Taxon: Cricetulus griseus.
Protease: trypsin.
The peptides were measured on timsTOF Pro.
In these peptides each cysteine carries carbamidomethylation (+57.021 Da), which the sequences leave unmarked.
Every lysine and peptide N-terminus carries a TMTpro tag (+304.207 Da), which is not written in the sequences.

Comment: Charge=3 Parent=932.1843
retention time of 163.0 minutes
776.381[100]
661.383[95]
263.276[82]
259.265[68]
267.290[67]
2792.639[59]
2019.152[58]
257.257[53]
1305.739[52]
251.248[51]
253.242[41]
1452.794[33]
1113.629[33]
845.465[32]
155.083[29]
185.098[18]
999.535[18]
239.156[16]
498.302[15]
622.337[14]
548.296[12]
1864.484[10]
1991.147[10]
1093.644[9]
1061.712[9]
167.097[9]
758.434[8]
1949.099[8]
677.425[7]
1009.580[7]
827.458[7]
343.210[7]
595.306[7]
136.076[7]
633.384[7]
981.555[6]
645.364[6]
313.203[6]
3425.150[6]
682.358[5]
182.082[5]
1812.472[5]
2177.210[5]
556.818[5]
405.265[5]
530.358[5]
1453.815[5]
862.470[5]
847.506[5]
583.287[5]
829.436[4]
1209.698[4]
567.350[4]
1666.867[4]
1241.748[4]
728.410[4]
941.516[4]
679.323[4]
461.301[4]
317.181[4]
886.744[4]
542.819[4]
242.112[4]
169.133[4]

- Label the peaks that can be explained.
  [(182.082, "y1 +Y"), (679.323, "y6"), (776.381, "y7 +P"), (1305.739, "y9 +PK"), (1452.794, "y10 +F"), (548.296, "b2 +DQ"), (661.383, "b3 +I"), (758.434, "b4 +P"), (845.465, "b5 +S"), (999.535, "b7 +PG"), (2019.152, "b13"), (827.458, "b5-H2O"), (633.384, "a3"), (1991.147, "a13"), (242.112, "internal SPG"), (583.287, "internal PSPGLM"), (595.306, "internal PPSALE"), (677.425, "internal FPK"), (136.076, "imm Y")]

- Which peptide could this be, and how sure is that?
  1. DQIPSPGLMVFPKPPSALEY (99%)

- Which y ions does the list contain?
  y1, y6, y7, y9 and y10.

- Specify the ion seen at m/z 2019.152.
  The m/z 2019.152 peak is b13, meaning the first 13 residues (DQIPSPGLMVFPK), charge 1+.